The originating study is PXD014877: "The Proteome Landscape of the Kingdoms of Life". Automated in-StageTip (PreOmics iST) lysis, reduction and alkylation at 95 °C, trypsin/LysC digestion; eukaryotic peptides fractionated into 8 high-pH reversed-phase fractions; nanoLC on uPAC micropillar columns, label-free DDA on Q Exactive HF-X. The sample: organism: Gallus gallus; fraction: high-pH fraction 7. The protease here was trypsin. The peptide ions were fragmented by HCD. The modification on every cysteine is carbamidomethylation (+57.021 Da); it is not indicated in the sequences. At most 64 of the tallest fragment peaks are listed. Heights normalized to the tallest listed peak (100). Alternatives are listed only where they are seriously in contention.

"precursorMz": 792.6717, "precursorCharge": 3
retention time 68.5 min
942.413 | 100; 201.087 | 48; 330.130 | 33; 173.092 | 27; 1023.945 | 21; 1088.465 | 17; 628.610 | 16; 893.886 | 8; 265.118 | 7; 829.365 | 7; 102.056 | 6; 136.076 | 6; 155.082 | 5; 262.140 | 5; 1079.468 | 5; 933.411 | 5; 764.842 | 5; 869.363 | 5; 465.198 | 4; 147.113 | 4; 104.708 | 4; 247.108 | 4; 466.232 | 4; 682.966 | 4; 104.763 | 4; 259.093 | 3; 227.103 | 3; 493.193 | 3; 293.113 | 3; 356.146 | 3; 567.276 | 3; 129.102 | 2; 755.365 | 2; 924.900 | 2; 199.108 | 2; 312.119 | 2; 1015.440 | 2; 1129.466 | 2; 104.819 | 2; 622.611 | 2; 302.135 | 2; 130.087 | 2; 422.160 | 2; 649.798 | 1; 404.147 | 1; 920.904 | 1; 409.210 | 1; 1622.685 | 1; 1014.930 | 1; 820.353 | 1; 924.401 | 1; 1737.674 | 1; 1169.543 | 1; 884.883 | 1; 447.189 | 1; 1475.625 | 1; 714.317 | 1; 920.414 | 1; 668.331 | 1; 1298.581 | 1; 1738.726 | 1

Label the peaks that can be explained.
mz,ion
147.113,y1 +K
262.140,y2 +D
409.210,y3 +F
466.232,y4 +G
567.276,y5 +T
668.331,y6 +T
755.365,y7 +S
1169.543,y10 +REE
1298.581,y11 +E
649.798,y11 2+
714.317,y12 2+ +E
764.842,y13 2+ +T
829.365,y14 2+ +E
893.886,y15 2+ +E
942.413,y16 2+ +P
1023.945,y17 2+ +Y
682.966,y17 3+
1088.465,y18 2+ +E
201.087,b2 +AE
330.130,b3 +E
493.193,b4 +Y
129.102,y1-H2O
130.087,y1-NH3
820.353,y14-H2O 2+
884.883,y15-H2O 2+
933.411,y16-H2O 2+
1014.930,y17-H2O 2+
1015.440,y17-NH3 2+
1079.468,y18-H2O 2+
312.119,b3-H2O
173.092,a2
302.135,a3
465.198,a4
199.108,internal PE-CO
227.103,internal PE
259.093,internal EE
265.118,internal EY-CO
293.113,internal EY
356.146,internal PEE
404.147,internal EEY-H2O
422.160,internal EEY
102.056,E immonium
136.076,Y immonium

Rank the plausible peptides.
AEEYPEETEEREESTTGFDK
Reliability: almost certain, 99%
Runners-up: none